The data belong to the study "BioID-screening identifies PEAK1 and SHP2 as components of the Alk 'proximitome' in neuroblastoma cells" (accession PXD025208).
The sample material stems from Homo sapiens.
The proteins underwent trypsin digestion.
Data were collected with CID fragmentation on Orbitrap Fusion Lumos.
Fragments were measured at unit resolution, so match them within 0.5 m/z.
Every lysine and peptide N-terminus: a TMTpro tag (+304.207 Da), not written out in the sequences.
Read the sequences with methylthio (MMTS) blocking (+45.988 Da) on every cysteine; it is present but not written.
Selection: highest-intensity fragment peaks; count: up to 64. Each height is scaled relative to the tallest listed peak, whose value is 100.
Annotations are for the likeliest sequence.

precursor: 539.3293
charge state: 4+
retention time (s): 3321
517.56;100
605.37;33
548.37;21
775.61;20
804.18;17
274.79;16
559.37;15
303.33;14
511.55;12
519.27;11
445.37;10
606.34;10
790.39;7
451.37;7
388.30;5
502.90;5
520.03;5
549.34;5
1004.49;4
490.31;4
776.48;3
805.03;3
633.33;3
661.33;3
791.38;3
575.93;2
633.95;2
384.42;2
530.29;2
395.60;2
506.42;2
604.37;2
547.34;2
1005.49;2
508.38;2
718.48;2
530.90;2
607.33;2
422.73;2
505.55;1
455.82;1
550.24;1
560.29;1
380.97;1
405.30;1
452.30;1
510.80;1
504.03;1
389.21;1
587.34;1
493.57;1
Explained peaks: 274.79 (y2 2+), 303.33 (y3 2+), 445.37 (b6 2+), 451.37 (y1), 452.30 (y1 M+1), 502.90 (b7 2+), 517.56 (y9 3+), 519.27 (a2 or y4 2+), 548.37 (y2), 549.34 (y2 M+1), 559.37 (b8 2+), 575.93 (y5 2+), 605.37 (y3), 606.34 (y3 M+1), 661.33 (b4), 775.61 (b9 2+), 790.39 (b5), 791.38 (b5 M+1), 804.18 (b10 2+), 1004.49 (b7), 1005.49 (b7 M+1)
ID: LEGGEVDLKGPK
Reliability: firm
Chemical formula: C78[13C]21H167N17[15N]6O28
Mass error: +0.2 ppm
Explained intensity: 81%
Backbone bonds with an ion: 9 of 11
Protein match: Neuroblast differentiation-associated protein AHNAK (AHNAK, Q09666)
Neutral mass: 2153.288 Da